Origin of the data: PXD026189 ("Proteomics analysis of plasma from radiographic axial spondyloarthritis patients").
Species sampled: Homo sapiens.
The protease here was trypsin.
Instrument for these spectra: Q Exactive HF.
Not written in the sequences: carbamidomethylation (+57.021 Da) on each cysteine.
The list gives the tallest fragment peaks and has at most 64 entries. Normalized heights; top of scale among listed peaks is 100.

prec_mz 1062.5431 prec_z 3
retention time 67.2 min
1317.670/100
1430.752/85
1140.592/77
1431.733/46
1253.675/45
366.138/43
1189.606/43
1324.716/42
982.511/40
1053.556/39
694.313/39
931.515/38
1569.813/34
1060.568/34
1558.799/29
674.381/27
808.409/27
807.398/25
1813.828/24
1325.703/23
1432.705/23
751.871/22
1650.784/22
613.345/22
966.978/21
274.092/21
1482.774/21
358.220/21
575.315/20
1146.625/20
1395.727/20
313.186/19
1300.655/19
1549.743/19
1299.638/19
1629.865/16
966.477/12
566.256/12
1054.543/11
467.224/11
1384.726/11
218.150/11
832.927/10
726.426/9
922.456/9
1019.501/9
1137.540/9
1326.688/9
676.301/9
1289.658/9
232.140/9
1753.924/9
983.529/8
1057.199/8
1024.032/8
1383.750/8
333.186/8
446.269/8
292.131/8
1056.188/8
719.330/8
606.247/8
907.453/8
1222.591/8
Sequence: GAYQNNEIKHIYAISSAALSASYKADTVAK via the M+1 peak (60%) or GAYQNN(deam)EIKHIYAISSAALSASYKADTVAK (10%) or GAYQN(deam)NEIKHIYAISSAALSASYKADTVAK (5%)
Observed mass: 3184.607 Da (M+1 peak)
Peak identities for the leading candidate: 218.150 -> y2, 982.511 -> y9, 1053.556 -> y10, 1140.592 -> y11, 1253.675 -> y12, 1324.716 -> y13, 1395.727 -> y14, 1482.774 -> y15, 1569.813 -> y16, 1753.924 -> y18, 292.131 -> b3, 751.871 -> b13^2, 808.409 -> b14^2, 966.477 -> b18^2, 1326.688 -> b25^2, 1137.540 -> b10-H2O, 922.456 -> b17-NH3^2, 1317.670 -> b25-H2O^2, 966.978 -> b18^2 iso1